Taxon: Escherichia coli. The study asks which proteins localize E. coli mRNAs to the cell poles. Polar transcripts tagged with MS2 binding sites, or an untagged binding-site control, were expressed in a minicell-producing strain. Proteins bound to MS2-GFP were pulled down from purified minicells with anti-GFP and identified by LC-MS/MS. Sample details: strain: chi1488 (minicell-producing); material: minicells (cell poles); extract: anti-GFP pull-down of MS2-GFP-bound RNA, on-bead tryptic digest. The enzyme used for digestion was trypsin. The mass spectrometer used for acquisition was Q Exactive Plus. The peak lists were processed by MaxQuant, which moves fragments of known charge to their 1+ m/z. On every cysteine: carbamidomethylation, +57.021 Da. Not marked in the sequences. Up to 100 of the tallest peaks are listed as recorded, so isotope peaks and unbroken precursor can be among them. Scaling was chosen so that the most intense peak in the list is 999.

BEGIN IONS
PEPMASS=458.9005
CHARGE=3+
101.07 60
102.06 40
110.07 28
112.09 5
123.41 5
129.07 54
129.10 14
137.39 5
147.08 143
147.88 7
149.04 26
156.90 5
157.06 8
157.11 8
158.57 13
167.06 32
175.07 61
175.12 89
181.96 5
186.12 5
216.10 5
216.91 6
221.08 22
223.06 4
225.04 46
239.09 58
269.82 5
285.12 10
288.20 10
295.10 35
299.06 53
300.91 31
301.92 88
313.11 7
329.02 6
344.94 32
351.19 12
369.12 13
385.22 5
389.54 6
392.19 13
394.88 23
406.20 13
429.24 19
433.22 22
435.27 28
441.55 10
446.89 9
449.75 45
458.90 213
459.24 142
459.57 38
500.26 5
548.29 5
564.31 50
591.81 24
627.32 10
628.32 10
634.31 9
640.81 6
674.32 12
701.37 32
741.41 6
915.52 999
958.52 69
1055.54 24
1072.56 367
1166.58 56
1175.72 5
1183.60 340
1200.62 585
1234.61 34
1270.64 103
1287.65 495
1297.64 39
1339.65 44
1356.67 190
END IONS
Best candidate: SSQNTRHEFLR
How sure: very high, 99%
Molecular formula: C57H91N21O19
Precursor mass error: -0.2 ppm
Matched intensity: 55%
Cleavages seen: 10 of 10
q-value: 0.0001
Protein match: GTP cyclohydrolase 1 (folE, P0A6T7)
Neutral mass: 1373.680 Da
Order taken from the database: none
Assignments:
imm(Q)	101.07
imm(E)	102.06
imm(H)	110.07
imm(R-NH3)	112.09
a2	147.08
b2-H2O	157.06
y1-H2O	157.11
b2	175.07
y1	175.12
SQ internal	216.10
b3-H2O	285.12
y2	288.20
y5^2	351.19
b7^2	406.20
y6^2	429.24
y3	435.27
prec^3	458.90
y4	564.31
y9-H2O^2	591.81
b6	674.32
y5	701.37
y7	958.52
y8-NH3	1055.54
y8	1072.56
y9-NH3	1183.60
y9	1200.62
y10-NH3	1270.64
y10	1287.65